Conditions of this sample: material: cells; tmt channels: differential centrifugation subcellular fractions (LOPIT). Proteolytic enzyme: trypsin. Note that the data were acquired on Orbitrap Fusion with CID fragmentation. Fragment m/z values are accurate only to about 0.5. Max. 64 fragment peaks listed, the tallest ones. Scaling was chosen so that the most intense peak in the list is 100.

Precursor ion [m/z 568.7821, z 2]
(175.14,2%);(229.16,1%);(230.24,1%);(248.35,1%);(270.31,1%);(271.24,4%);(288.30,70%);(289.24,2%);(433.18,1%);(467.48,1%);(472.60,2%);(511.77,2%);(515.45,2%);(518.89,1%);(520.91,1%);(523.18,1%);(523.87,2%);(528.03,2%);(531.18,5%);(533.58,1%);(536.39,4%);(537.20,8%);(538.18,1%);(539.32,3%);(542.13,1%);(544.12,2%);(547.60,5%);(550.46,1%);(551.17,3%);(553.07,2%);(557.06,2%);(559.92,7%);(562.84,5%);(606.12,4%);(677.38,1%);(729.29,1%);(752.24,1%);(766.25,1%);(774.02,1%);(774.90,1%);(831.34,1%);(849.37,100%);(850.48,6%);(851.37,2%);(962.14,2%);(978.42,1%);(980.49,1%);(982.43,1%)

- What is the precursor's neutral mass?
  A neutral mass of 1135.550 Da follows from (m/z − 1.00728) × 2.

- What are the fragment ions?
  175.14 is y1, 288.30 is y2, 531.18 is y5, 606.12 is b3, 849.37 is b6, 271.24 is y2-NH3, 559.92 is prec-H2O(2+), 850.48 is b6 13C

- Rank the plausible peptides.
  [+229.1629]-SC[+57.0215]EAGDIR - 90%

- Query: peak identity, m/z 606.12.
  The signal at m/z 606.12 corresponds to b3, namely the first 3 residues (SCE), charge 1+.